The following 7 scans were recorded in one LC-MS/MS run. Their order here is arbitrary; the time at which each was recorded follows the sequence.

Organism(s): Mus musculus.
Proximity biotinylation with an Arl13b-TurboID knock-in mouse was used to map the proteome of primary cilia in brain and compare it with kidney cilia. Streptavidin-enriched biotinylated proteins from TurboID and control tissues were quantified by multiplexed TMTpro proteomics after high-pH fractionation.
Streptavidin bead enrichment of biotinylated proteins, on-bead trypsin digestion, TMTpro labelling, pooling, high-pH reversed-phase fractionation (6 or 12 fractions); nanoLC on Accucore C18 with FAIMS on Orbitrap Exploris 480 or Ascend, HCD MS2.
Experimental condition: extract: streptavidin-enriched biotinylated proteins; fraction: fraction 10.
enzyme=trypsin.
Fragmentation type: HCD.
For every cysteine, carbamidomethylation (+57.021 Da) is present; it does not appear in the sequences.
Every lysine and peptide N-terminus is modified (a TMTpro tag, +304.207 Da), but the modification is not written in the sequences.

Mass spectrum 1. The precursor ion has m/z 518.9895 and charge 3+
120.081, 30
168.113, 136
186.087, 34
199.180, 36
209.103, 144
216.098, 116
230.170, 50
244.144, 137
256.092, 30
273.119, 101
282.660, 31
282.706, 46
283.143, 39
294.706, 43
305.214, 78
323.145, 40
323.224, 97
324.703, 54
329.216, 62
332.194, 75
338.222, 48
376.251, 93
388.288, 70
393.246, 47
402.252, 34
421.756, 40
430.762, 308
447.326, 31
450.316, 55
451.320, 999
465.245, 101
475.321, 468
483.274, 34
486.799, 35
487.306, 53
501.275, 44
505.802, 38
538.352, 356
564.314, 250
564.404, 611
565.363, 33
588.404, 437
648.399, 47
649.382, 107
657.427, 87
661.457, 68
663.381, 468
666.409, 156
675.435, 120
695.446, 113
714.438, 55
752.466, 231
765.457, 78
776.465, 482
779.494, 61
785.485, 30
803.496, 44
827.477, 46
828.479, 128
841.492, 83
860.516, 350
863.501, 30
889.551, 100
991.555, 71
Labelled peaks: [(451.32, "y1 +K"), (564.40, "y2 +L"), (282.71, "y2²⁺"), (695.45, "y3 +M"), (752.47, "y4 +G"), (376.25, "b1 +A"), (475.32, "b2 +V"), (588.40, "b3 +I"), (675.44, "b4 +S"), (803.50, "b5 +Q"), (860.52, "b6 +G"), (991.56, "b7 +M"), (863.50, "y5-NH3"), (657.43, "b4-H2O"), (785.49, "b5-H2O"), (447.33, "a2"), (186.09, "internal-QG"), (216.10, "internal-SQ"), (273.12, "internal-SQG"), (305.21, "intact tag")]
Possible peptides:
#1 AVISQGMLK - firm
Eluted at 57.9 min

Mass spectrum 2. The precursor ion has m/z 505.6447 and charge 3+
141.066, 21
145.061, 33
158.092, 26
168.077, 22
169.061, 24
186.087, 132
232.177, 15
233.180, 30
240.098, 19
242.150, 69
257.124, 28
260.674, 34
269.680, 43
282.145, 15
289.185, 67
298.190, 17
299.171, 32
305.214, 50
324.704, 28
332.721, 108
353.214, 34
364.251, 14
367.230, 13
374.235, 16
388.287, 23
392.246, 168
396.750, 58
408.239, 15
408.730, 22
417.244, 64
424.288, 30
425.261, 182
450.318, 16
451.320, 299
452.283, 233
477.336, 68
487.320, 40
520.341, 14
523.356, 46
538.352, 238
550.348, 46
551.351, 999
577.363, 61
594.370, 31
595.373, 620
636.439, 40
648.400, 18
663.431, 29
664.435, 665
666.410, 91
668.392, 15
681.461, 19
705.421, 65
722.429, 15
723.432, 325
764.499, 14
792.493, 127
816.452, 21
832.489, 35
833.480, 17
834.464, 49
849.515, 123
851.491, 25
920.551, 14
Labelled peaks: [(451.32, "y1 +K"), (538.35, "y2 +S"), (269.68, "y2²⁺"), (595.37, "y3 +G"), (298.19, "y3²⁺"), (666.41, "y4 +A"), (723.43, "y5 +G"), (851.49, "y6 +Q"), (452.28, "b1 +F"), (551.35, "b2 +V"), (664.44, "b3 +I"), (792.49, "b4 +Q"), (849.52, "b5 +G"), (920.55, "b6 +A"), (520.34, "y2-H2O"), (260.67, "y2-H2O²⁺"), (577.36, "y3-H2O"), (289.19, "y3-H2O²⁺"), (648.40, "y4-H2O"), (324.70, "y4-H2O²⁺"), (705.42, "y5-H2O"), (353.21, "y5-H2O²⁺"), (833.48, "y6-H2O"), (834.46, "y6-NH3"), (417.24, "y6-H2O²⁺"), (832.49, "b5-NH3"), (424.29, "a1"), (523.36, "a2"), (636.44, "a3"), (764.50, "a4"), (145.06, "internal-GS"), (158.09, "internal-QG-CO"), (186.09, "internal-QG"), (242.15, "internal-IQ"), (257.12, "internal-QGA"), (299.17, "internal-IQG"), (305.21, "intact tag")]
Possible peptides:
#1 FVIQGAGSK - firm
Eluted at 52.0 min

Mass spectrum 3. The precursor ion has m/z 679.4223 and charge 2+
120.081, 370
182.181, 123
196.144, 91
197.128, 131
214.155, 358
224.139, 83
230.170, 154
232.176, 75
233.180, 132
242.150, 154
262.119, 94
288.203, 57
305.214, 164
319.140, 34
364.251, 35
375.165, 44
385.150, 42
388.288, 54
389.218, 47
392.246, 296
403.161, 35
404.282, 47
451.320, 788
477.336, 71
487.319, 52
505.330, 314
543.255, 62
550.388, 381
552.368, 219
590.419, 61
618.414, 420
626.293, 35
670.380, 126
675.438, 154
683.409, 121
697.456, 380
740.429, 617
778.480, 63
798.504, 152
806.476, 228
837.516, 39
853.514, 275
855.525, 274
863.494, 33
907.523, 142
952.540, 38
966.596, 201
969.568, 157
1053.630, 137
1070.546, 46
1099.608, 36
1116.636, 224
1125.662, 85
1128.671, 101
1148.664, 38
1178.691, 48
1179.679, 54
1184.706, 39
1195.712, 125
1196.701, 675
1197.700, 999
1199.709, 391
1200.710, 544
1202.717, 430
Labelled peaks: [(451.32, "y1 +K"), (552.37, "y2 +T"), (683.41, "y3 +M"), (740.43, "y4 +G"), (853.51, "y5 +I"), (966.60, "y6 +L"), (392.25, "b1 +S"), (505.33, "b2 +L"), (618.41, "b3 +I"), (675.44, "b4 +G"), (806.48, "b5 +M"), (907.52, "b6 +T"), (487.32, "b2-H2O"), (364.25, "a1"), (477.34, "a2"), (590.42, "a3"), (778.48, "a5"), (305.21, "intact tag")]
Possible peptides:
#1 SLIGMTK - firm
Eluted at 54.9 min

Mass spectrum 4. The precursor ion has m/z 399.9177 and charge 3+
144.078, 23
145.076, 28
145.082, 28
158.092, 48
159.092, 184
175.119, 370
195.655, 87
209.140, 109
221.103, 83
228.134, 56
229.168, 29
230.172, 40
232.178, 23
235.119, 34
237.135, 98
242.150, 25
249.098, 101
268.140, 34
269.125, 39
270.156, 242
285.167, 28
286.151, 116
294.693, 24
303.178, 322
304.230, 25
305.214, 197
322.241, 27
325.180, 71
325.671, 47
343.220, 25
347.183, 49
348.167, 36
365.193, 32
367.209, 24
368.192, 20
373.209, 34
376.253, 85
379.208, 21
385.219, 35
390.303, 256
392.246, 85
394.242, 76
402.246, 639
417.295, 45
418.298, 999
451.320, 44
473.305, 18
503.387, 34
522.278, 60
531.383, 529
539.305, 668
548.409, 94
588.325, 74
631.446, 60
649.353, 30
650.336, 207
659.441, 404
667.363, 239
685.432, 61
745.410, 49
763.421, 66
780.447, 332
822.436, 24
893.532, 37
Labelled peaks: [(175.12, "y1 +R"), (303.18, "y2 +Q"), (402.25, "y3 +V"), (539.31, "y4 +H"), (270.16, "y4²⁺"), (667.36, "y5 +Q"), (780.45, "y6 +L"), (418.30, "b1 +I"), (531.38, "b2 +L"), (659.44, "b3 +Q"), (158.09, "y1-NH3"), (285.17, "y2-H2O"), (286.15, "y2-NH3"), (385.22, "y3-NH3"), (522.28, "y4-NH3"), (650.34, "y5-NH3"), (325.67, "y5-NH3²⁺"), (763.42, "y6-NH3"), (390.30, "a1"), (503.39, "a2"), (631.45, "a3"), (394.24, "p-NH3³⁺"), (209.14, "internal-HV-CO"), (228.13, "internal-VQ"), (237.14, "internal-HV"), (242.15, "internal-LQ"), (365.19, "internal-QHV"), (379.21, "internal-LQH"), (305.21, "intact tag")]
Possible peptides:
#1 ILQHVQR - firm
Eluted at 27.9 min

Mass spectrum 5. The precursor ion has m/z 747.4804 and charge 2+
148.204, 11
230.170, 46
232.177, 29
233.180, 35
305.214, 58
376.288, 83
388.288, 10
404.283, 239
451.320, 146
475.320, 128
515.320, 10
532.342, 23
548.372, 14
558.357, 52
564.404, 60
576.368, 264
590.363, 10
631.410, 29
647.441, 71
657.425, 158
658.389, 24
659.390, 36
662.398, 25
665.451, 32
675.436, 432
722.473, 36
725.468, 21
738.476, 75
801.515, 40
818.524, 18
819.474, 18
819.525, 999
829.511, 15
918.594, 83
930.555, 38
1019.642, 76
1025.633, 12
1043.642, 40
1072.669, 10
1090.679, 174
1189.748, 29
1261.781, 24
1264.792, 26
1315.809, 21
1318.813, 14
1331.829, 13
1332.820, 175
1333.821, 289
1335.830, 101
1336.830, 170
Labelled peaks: [(451.32, "y1 +K"), (564.40, "y2 +L"), (665.45, "y3 +T"), (722.47, "y4 +G"), (819.53, "y5 +P"), (918.59, "y6 +V"), (1019.64, "y7 +T"), (1090.68, "y8 +A"), (404.28, "b1 +V"), (475.32, "b2 +A"), (576.37, "b3 +T"), (675.44, "b4 +V"), (829.51, "b6 +PG"), (930.56, "b7 +T"), (1043.64, "b8 +L"), (647.44, "y3-H2O"), (801.52, "y5-H2O"), (1072.67, "y8-H2O"), (558.36, "b3-H2O"), (657.43, "b4-H2O"), (1025.63, "b8-H2O"), (376.29, "a1"), (548.37, "a3"), (738.48, "p-H2O²⁺"), (305.21, "intact tag")]
Possible peptides:
#1 VATVPGTLK - firm
Eluted at 51.5 min

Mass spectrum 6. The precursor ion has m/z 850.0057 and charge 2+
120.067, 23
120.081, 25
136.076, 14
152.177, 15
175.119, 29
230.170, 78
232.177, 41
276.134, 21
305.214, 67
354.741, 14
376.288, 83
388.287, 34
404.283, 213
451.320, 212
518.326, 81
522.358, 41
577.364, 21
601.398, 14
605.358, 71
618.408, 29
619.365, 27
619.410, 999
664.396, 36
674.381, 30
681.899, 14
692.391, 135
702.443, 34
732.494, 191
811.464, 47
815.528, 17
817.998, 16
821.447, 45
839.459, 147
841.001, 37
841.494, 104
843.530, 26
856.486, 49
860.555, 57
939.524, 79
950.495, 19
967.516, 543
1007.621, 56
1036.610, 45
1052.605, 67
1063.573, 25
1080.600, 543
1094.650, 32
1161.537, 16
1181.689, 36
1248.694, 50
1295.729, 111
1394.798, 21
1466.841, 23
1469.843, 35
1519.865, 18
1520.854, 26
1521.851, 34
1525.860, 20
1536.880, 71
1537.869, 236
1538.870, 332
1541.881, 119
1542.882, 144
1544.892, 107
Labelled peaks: [(451.32, "y1 +K"), (522.36, "y2 +A"), (619.41, "y3 +P"), (732.49, "y4 +L"), (860.56, "y5 +Q"), (1007.62, "y6 +F"), (1094.65, "y7 +S"), (1181.69, "y8 +S"), (1295.73, "y9 +N"), (404.28, "b1 +V"), (518.33, "b2 +N"), (605.36, "b3 +S"), (692.39, "b4 +S"), (839.46, "b5 +F"), (967.52, "b6 +Q"), (1080.60, "b7 +L"), (1248.69, "b9 +PA"), (601.40, "y3-H2O"), (843.53, "y5-NH3"), (674.38, "b4-H2O"), (821.45, "b5-H2O"), (950.50, "b6-NH3"), (1063.57, "b7-NH3"), (376.29, "a1"), (577.36, "a3"), (664.40, "a4"), (811.46, "a5"), (939.52, "a6"), (1052.61, "a7"), (841.00, "p-H2O²⁺"), (841.49, "p-NH3²⁺"), (276.13, "internal-FQ"), (120.08, "imm F"), (305.21, "intact tag")]
Possible peptides:
#1 VNSSFQLPAK - firm
Eluted at 61.3 min

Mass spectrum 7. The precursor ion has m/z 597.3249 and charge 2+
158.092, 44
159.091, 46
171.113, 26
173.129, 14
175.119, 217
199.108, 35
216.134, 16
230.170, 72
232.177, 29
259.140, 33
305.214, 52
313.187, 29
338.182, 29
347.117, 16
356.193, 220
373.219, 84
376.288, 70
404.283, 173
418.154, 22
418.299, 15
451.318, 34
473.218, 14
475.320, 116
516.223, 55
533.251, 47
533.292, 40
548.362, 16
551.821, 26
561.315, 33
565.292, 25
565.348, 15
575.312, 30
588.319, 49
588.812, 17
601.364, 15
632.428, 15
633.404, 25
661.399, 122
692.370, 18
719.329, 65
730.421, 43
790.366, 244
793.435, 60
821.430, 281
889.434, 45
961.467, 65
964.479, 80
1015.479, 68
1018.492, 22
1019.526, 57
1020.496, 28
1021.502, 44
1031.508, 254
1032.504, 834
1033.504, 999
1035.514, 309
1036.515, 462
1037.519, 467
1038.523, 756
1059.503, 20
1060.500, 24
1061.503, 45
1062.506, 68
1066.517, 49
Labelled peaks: [(175.12, "y1 +R"), (373.22, "y3 +PT"), (533.25, "y4 +C"), (719.33, "y5 +W"), (790.37, "y6 +A"), (404.28, "b1 +V"), (475.32, "b2 +A"), (661.40, "b3 +W"), (821.43, "b4 +C"), (1019.53, "b6 +PT"), (158.09, "y1-NH3"), (259.14, "y2-NH3"), (356.19, "y3-NH3"), (516.22, "y4-NH3"), (376.29, "a1"), (633.40, "a3"), (793.44, "a4"), (588.32, "p-H2O²⁺"), (588.81, "p-NH3²⁺"), (418.15, "internal-AWC"), (159.09, "imm W"), (305.21, "intact tag")]
Possible peptides:
#1 VAWCPTR - firm
Eluted at 35.4 min